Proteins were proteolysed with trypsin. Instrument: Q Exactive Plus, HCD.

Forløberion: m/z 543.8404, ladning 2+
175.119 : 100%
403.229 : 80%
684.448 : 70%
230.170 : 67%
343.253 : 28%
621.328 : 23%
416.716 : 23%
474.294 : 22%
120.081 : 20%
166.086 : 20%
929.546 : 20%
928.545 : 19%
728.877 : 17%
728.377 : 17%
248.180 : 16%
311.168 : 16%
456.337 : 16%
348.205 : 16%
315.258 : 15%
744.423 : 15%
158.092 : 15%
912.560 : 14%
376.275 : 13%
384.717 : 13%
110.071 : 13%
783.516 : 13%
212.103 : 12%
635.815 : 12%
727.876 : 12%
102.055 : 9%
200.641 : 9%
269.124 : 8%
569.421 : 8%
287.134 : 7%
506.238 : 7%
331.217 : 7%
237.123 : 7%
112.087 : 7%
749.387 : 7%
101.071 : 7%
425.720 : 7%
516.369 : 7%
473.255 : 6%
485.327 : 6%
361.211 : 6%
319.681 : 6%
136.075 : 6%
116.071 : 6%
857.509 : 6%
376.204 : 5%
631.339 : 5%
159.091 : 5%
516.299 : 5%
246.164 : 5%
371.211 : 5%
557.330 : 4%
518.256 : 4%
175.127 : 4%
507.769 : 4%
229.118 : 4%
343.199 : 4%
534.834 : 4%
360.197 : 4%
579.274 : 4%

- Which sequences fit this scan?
  (+229.16)-ILIDVER
Confidence: 0.99

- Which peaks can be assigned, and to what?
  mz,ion
175.12,y1 +R
403.23,y3 +VE
518.26,y4 +D
631.34,y5 +I
744.42,y6 +L
343.25,b1 +(+229.16)-I
456.34,b2 +L
569.42,b3 +I
684.45,b4 +D
783.52,b5 +V
912.56,b6 +E
158.09,y1-NH3
287.13,y2-NH3
315.26,a1
534.83,parent-H2O 2+
229.12,internal ID
102.06,imm(E)
112.09,imm(R-NH3)
230.17,intact tag

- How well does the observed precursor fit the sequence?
  That is an error of +1.4 ppm, since the calculated m/z is 543.8397.

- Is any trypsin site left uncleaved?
  The peptide contains none.